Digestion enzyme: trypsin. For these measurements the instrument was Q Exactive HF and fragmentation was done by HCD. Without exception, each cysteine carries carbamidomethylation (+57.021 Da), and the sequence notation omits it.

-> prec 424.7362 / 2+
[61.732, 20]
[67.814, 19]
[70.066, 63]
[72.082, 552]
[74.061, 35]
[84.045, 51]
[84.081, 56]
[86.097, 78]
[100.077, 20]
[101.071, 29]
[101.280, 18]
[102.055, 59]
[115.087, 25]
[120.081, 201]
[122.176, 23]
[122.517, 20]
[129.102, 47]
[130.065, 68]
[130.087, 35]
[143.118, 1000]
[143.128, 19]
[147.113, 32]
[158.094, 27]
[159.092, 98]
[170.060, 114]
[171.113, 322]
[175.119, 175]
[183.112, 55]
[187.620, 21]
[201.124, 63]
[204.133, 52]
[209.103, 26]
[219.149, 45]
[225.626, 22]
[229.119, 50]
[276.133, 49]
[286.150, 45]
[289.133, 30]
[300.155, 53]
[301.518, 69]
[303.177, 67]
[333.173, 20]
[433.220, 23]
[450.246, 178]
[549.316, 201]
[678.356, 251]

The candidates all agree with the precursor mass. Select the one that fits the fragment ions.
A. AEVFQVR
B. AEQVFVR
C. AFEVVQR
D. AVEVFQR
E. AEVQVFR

(D)

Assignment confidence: 0.99
Fragment matches: y1+ at 175.119 | y2+ at 303.177 | y3+ at 450.246 | y4+ at 549.316 | y5+ at 678.356 | b2+ at 171.113 | b3+ at 300.155 | y1-NH3+ at 158.094 | y2-NH3+ at 286.150 | y3-NH3+ at 433.220 | a2+ at 143.118 | int VE-CO at 201.124 | int VE at 229.119 | int FQ at 276.133 | immonium V at 72.082 | immonium E-H2O at 84.045 | immonium Q at 101.071 | immonium E at 102.055 | immonium F at 120.081